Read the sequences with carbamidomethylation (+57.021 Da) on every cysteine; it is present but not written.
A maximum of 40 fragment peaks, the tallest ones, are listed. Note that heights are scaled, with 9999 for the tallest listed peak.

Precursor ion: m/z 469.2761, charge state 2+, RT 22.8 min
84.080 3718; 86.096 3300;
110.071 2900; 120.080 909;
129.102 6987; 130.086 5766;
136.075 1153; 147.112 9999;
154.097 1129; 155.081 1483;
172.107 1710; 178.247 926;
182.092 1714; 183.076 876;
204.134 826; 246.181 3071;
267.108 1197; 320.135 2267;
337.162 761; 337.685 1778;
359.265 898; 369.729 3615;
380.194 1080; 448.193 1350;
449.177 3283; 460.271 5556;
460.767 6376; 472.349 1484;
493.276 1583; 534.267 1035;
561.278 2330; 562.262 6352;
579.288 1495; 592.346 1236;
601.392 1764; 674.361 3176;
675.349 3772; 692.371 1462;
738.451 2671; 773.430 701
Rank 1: QAHELLVK (prob. 99%)
Mods: none
Mass error: -1.7 ppm
Intensity explained: 92%
Backbone bonds with an ion: 6 of 7
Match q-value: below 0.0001
Ions assigned: y1 147.11 | y2 246.18 | y3 359.27 | y4 472.35 | y5 601.39 | y6 738.45 | y6++ 369.73 | b3 337.16 | b5 579.29 | b6 692.37 | y1-H2O 129.10 | y1-NH3 130.09 | b2-H2O 182.09 | b2-NH3 183.08 | b3-NH3 320.14 | b4-H2O 448.19 | b4-NH3 449.18 | b5-H2O 561.28 | b5-NH3 562.26 | b6-H2O 674.36 | b6-NH3 675.35 | b6-H2O++ 337.69 | b7-H2O 773.43 | a2 172.11 | precursor-H2O++ 460.27 | precursor-NH3++ 460.77 | int(HE) 267.11 | int(HEL) 380.19 | int(HELL) 493.28 | imm(K-NH3) 84.08 | imm(L/I) 86.10 | imm(H) 110.07

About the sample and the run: Source organism: Prevotella intermedia ATCC 25611 = DSM 20706. Prevotella intermedia was fractionated into membrane, soluble, detergent-extracted inner membrane and outer membrane vesicle samples to characterise its O-glycoproteome. Some membrane and vesicle samples were partially deglycosylated with trifluoromethanesulfonic acid. Proteins were separated by SDS-PAGE into 12 gel segments, digested and analysed by LC-MS/MS. Recorded for this sample: strain: ATCC 25611. Digestion of the proteins employed trypsin. Which instrument? Orbitrap Fusion Lumos.